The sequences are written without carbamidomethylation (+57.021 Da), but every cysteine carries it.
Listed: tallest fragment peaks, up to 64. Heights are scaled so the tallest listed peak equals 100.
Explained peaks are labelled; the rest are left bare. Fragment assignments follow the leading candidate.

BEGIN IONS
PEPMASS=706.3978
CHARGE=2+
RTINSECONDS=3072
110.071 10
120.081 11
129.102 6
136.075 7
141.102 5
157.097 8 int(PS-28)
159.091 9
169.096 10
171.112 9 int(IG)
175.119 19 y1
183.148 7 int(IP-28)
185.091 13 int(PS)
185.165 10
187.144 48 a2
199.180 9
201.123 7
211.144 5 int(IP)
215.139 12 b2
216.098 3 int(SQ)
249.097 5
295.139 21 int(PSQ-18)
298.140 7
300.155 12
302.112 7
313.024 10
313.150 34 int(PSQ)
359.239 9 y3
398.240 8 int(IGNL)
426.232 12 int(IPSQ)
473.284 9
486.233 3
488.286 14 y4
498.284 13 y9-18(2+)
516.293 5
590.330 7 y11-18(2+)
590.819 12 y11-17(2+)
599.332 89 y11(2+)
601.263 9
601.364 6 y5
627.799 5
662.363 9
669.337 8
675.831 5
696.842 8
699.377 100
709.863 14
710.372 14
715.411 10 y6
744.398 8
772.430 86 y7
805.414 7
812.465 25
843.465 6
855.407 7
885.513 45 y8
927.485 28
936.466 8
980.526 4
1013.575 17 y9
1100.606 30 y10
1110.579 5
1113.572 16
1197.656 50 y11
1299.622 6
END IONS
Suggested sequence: TIPSQIGNLEALR (99%)
Chemical formula: C61H106N18O20 | Precursor error: -1.4 ppm | Matched intensity: 57% | Cleavages seen: 10 of 12 | Source protein: DISP complex protein LRCH3 (LRCH3, Q96II8) | Protein's organism: Homo sapiens | Precursor neutral mass: 1410.781 Da | Order not fixed by the main ion series: T1-I2, A11-L12

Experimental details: Source organism: Homo sapiens. Fragment ions were generated by HCD.